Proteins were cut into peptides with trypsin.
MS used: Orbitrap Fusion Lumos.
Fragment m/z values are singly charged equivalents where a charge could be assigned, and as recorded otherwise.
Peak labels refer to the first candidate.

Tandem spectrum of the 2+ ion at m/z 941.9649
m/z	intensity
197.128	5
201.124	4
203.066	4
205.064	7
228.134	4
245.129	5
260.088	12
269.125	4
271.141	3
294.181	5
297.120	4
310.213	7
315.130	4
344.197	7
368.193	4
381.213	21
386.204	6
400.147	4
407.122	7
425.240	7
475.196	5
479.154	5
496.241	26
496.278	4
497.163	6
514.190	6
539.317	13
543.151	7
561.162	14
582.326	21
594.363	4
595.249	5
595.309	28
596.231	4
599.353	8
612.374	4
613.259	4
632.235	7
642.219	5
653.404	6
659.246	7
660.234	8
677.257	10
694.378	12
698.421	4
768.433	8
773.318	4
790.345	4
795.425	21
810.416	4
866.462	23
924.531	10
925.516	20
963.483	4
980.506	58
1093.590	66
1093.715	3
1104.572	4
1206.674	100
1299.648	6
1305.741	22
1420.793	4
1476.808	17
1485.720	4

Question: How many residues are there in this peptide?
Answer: The peptide has 18 residues.

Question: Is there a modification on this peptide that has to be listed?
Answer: Yes; oxidation on M4.

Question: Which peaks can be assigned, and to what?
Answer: 294.181 y_2 | 381.213 y_3 | 496.241 y_4 | 595.309 y_5 | 694.378 y_6 | 795.425 y_7 | 866.462 y_8 | 980.506 y_9 | 1093.590 y_10 | 1206.674 y_11 | 1305.741 y_12 | 1476.808 y_14 | 203.066 b_2 | 260.088 b_3 | 407.122 b_4 | 677.257 b_7 | 790.345 b_8 | 963.483 y_9-NH3 | 400.147 b_5-CH4SO | 514.190 b_6-CH4SO | 561.162 b_6-NH3 | 613.259 b_7-CH4SO | 659.246 b_7-H2O | 660.234 b_7-NH3 | 773.318 b_8-NH3 | 201.124 int(TV) | 205.064 int(GM[+15.9949]) | 228.134 int(LN) | 271.141 int(GNV) | 386.204 int(NATV)

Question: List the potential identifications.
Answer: SDGM[+15.9949]GNVLLNATVVDSFK, probability 0.99

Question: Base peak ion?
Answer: The identity of the m/z 1206.674 peak is y_11: the last 11 residues (LLNATVVDSFK), charge 1+.

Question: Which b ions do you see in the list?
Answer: b2, b3, b4, b7 and b8.

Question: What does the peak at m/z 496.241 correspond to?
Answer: m/z 496.241, ion y_4, the last 4 residues (DSFK), charge 1+.